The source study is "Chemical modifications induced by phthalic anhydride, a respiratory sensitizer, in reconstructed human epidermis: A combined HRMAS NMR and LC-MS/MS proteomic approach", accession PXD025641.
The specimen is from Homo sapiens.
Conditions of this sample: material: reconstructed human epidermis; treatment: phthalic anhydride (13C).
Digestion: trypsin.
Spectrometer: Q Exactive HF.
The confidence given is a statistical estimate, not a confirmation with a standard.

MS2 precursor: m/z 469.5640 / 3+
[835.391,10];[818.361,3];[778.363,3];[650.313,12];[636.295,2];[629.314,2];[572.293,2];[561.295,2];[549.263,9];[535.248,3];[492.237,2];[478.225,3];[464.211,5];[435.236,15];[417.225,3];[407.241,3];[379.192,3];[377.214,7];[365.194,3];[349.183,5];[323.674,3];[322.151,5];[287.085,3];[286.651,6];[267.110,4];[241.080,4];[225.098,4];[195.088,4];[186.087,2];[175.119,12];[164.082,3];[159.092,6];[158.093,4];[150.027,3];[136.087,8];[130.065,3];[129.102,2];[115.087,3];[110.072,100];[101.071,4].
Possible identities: {"(+26)-HGTIHGQTGDTTR": "85%"}
Modified residues: an acetaldehyde adduct on the N-terminus
Calculated monoisotopic mass: 1405.6698 Da
Bonds covered: 10 of 12
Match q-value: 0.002
Protein match: Filaggrin-2 (FLG2, Q5D862)
Species: Homo sapiens
Assignments: 101.071 is Imm-Q; 110.072 is Imm-H; 136.087 is a1+; 158.093 is y1-NH3+; 164.082 is b1+; 175.119 is y1+; 186.087 is internal GQ; 195.088 is internal HG; 286.651 is b5++; 322.151 is b3+; 377.214 is y3+; 379.192 is b7++; 407.241 is a4+; 417.225 is b4-H2O+; 435.236 is b4+; 492.237 is y4+; 549.263 is y5+; 572.293 is b5+; 629.314 is b6+; 650.313 is y6+; 778.363 is y7+; 818.361 is y8-NH3+; 835.391 is y8+